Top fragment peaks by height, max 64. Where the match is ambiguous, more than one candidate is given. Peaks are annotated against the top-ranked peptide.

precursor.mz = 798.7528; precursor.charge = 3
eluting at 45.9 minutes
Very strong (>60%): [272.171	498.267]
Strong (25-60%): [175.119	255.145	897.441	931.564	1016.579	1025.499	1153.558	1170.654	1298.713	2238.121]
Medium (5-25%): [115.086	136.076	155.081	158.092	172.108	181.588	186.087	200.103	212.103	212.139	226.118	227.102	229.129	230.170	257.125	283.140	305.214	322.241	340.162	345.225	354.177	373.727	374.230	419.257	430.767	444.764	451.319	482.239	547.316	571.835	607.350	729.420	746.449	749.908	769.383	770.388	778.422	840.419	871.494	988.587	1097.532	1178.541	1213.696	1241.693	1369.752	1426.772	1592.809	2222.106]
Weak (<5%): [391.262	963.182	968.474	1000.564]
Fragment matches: 175.119: y1 +R; 272.171: y2 +P; 498.267: y4 +PE; 769.383: y7 +AAE; 840.419: y8 +A; 897.441: y9 +G; 968.474: y10 +A; 1025.499: y11 +G; 1153.558: y13 +GA; 746.449: b4; 373.727: b4 2+; 444.764: b6 2+ +AA; 1016.579: b8 +AG; 1170.654: b10 +PG; 1241.693: b11 +A; 1298.713: b12 +G; 1369.752: b13 +A; 1426.772: b14 +G; 158.092: y1-NH3; 255.145: y2-NH3; 729.420: b4-NH3; 871.494: b6-NH3; 988.587: a8; 1213.696: a11; 155.081: GP internal; 186.087: GAG internal; 200.103: AAG internal; 212.103: GPG internal; 226.118: AGP internal; 227.102: EP internal; 257.125: GAGA internal; 283.140: AGPG internal; 354.177: PGAGA internal; 305.214: intact tag
Proposed peptides:
- (+304.21)-LRGDAAAGPGAGAGAGAAAEPEPR, probability 99%
Modifications: a TMTpro tag on the N-terminus | Calculated monoisotopic mass: 2393.2372 Da | Precursor mass error: -0.3 ppm | Cleavages seen: 14 of 23 | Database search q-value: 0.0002 | Source protein: Nucleoredoxin (Nxn, P97346) | Position in protein: 60-83 | Taxon: Mus musculus | Neutral mass: 2393.237 Da | Order not fixed by the main ion series: L1-D4, A7-G8, P9-G10, A18-E20, P21-E22

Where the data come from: The sample was obtained from Mus musculus. Sample details: material: chondrocytes; extract: total protein (unenriched); fraction: 07. Protease used: trypsin. Instrument used: Orbitrap Fusion Lumos.